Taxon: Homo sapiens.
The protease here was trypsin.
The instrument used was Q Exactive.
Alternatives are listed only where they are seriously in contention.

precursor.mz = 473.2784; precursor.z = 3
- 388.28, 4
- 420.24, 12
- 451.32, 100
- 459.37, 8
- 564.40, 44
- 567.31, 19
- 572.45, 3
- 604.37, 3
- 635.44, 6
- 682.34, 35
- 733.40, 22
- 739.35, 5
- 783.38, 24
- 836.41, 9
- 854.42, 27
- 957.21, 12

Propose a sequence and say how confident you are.
1. (tmtpro)-DFDTALK(tmtpro)	high

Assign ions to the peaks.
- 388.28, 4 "?"
- 420.24, 12 "b1"
- 451.32, 100 "y1"
- 459.37, 8 "?"
- 564.40, 44 "y2"
- 567.31, 19 "b2"
- 572.45, 3 "?"
- 604.37, 3 "?"
- 635.44, 6 "y3"
- 682.34, 35 "b3"
- 733.40, 22 "?"
- 739.35, 5 "?"
- 783.38, 24 "b4"
- 836.41, 9 "b5-18"
- 854.42, 27 "b5"
- 957.21, 12 "?"

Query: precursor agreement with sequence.
The mass error is +1.7 ppm, as the calculated m/z is 473.2776.

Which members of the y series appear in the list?
y1, y2 and y3.

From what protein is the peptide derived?
Stress-induced-phosphoprotein 1 (STIP1, P31948), residues 240 to 246.